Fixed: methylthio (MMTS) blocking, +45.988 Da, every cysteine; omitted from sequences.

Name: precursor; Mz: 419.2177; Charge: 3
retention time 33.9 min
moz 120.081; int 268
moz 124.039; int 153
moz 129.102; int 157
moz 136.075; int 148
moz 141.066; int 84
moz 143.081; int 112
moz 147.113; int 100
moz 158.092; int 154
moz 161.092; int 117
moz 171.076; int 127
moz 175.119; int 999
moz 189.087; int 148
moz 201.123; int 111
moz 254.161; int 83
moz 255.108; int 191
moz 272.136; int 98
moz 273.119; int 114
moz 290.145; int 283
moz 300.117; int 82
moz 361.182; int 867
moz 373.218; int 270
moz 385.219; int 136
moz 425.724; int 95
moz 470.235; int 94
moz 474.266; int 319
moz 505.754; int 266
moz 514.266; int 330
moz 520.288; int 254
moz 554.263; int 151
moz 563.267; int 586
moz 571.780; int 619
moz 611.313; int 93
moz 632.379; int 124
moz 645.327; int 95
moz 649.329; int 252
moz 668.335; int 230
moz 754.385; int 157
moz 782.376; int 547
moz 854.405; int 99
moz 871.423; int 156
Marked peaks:
y1+: 175.119
y2+: 290.145
y3+: 361.182
y4+: 474.266
y6+: 645.327
y8+: 871.423
y9++: 514.266
y10++: 571.780
b3+: 385.219
b5+: 611.313
b6+: 668.335
b7+: 782.376
y1-NH3+: 158.092
y2-H2O+: 272.136
y2-NH3+: 273.119
y8-NH3+: 854.405
y9-NH3++: 505.754
y10-NH3++: 563.267
a2+: 201.123
a7+: 754.385
int RP: 254.161
Ranking:
1. LDRPEGNLADR (secure)
Mass error: -0.3 ppm
Matched intensity: 68%
Bonds covered: 9 of 10
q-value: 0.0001
Neutral mass: 1254.631 Da
Residues whose order the peaks leave open: P4-E5

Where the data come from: Sample: Marchantia polymorpha. The digestion used trypsin. Mass spectrometer: Orbitrap Exploris 480. Fragmentation method: HCD.